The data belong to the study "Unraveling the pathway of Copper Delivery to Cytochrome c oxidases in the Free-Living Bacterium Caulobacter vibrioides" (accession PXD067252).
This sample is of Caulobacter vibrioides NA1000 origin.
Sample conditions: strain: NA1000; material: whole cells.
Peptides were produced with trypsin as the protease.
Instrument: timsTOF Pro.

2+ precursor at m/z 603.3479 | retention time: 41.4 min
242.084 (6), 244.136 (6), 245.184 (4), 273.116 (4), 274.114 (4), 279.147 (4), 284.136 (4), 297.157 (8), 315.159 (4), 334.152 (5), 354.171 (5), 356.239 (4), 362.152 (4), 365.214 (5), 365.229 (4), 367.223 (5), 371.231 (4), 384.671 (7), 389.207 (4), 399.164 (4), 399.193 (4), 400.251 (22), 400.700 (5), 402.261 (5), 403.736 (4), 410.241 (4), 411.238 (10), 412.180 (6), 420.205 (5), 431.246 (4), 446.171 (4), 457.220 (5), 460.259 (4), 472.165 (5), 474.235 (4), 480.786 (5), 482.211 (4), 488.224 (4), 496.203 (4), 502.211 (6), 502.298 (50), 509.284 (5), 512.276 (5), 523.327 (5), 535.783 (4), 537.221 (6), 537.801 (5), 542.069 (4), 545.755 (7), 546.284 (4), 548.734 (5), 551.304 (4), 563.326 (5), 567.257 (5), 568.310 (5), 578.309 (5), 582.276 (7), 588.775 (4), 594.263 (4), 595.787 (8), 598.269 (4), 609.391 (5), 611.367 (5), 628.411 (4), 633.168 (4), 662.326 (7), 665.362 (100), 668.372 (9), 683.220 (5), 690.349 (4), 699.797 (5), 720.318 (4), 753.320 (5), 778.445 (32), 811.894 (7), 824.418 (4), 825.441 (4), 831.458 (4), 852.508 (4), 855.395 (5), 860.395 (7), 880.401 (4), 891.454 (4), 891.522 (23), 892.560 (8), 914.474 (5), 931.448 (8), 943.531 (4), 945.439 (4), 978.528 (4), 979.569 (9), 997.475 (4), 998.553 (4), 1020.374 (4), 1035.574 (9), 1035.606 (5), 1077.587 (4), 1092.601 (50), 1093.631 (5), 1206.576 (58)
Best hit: IGGSLLYLVDR
Conf.: 99%
Other candidates: none
Formula: C55H92N14O16
Calculated monoisotopic mass: 1204.6816 Da
Mass error: -0.3 ppm
Intensity explained: 39%
Bond coverage: 7 of 10
Protein: 4-hydroxyphenylpyruvate dioxygenase (CCNA_02616, A0A0H3CB33)
Position in protein: 121-131
Protein's organism: Caulobacter vibrioides
Measured neutral mass: 1204.681 Da
Order not fixed by the main ion series: G3-S4, V9-R11
Peak labels: 273.116 y2-NH3; 297.157 b4-H2O; 371.231 internal GSLL; 389.207 y3; 410.241 b5-H2O; 480.786 y8-H2O(2+); 502.298 y4; 509.284 y9-H2O(2+); 523.327 b6-H2O; 537.801 y10-H2O(2+); 665.362 y5; 778.445 y6; 891.522 y7; 1035.574 y9; 1092.601 y10